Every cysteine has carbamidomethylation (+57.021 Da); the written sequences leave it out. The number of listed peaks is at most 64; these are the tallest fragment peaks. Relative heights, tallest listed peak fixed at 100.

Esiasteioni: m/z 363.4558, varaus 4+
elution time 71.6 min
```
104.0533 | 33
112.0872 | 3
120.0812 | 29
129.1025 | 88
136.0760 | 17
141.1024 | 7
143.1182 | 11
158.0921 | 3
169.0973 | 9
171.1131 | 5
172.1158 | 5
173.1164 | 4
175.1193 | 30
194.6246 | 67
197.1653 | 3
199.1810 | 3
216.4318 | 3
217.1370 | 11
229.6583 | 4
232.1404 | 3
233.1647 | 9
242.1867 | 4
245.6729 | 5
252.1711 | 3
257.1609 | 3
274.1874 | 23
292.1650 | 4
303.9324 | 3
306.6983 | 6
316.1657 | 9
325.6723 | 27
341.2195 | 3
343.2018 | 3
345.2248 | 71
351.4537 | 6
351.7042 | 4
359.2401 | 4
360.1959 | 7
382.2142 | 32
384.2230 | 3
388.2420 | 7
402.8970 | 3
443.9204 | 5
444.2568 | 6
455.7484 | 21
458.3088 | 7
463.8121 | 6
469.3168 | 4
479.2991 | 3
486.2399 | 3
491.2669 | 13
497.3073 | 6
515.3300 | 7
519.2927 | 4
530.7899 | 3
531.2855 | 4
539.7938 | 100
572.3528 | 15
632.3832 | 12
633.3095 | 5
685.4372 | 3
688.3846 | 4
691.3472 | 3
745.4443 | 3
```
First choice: MLKPAFIFDGRR
Reliability: very strong, 99%
Calculated monoisotopic mass: 1449.7915 Da | Precursor mass error: +1.8 ppm | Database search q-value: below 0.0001 | Source protein: UDP-glucose 6-dehydrogenase (Ugdh, O70475) | Protein positions: 432-443 | Taxon: Mus musculus | Observed mass: 1449.794 Da
Ion assignments: {"y1": 175.1193, "y3": 388.2420, "y3 2+": 194.6246, "y5 2+": 325.6723, "y6 2+": 382.2142, "y7 2+": 455.7484, "y8 2+": 491.2669, "y9 2+": 539.7938, "y9 3+": 360.1959, "y10 3+": 402.8970, "b6": 688.3846, "y1-NH3": 158.0921, "y4-NH3": 486.2399, "y5-NH3": 633.3095, "y9-H2O 2+": 530.7899, "y9-NH3 2+": 531.2855, "a2": 217.1370, "PA-CO internal": 141.1024, "PA internal": 169.0973, "LK internal": 242.1867, "PAF internal": 316.1657, "PAFIFD internal": 691.3472, "imm M": 104.0533, "imm R-NH3": 112.0872, "imm F": 120.0812}
Apparently also in the isolation window: YKLLGGLAVR, 3+, precursor 363.90. Ions: y2 274.1874, b2 292.1650, y3 345.2248, y4 458.3088, y5 515.3300, y6 572.3528, y7 685.4372

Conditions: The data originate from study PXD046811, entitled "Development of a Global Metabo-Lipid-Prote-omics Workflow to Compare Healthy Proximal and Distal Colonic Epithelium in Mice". The sample originates from Mus musculus. Sample conditions: genotype: wild type; health: healthy. Digest: trypsin. The spectra come from Q Exactive HF-X, and fragmentation was by HCD.